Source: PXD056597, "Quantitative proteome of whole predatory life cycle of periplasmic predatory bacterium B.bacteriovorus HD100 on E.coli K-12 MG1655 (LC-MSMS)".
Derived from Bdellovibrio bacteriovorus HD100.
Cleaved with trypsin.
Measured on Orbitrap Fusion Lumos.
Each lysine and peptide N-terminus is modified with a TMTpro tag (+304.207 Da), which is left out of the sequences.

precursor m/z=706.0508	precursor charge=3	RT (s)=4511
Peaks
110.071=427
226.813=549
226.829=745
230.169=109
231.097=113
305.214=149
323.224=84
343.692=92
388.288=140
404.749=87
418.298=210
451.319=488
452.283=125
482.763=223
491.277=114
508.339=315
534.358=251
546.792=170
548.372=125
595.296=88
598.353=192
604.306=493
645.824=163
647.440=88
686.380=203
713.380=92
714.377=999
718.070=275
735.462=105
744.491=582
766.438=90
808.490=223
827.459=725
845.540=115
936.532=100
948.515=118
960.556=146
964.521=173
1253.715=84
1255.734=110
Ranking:
#1 FFDLHQDTPLM[Oxidation]K: almost certain
Elemental formula: C85[13C]14H152N18[15N]4O26S; Calculated mass: 2115.1320 Da; Error: -0.7 ppm; Share of listed intensity explained: 62%; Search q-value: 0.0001; Species: Bdellovibrio bacteriovorus; Precursor neutral mass: 2115.131 Da; Residues the ladder does not order: F2-D3, P9-L10
Marked peaks:
110.071,imm. H
305.214,intact tag
404.749,y4++
451.319,y1
452.283,b1
482.763,b5++
534.358,y2-CH4SO
546.792,b6++
595.296,b7-H2O++
598.353,y2
604.306,b7++
645.824,b8-H2O++
647.440,y3-CH4SO
686.380,a3
714.377,b3
744.491,y4-CH4SO
808.490,y4
827.459,b4
845.540,y5-CH4SO
964.521,b5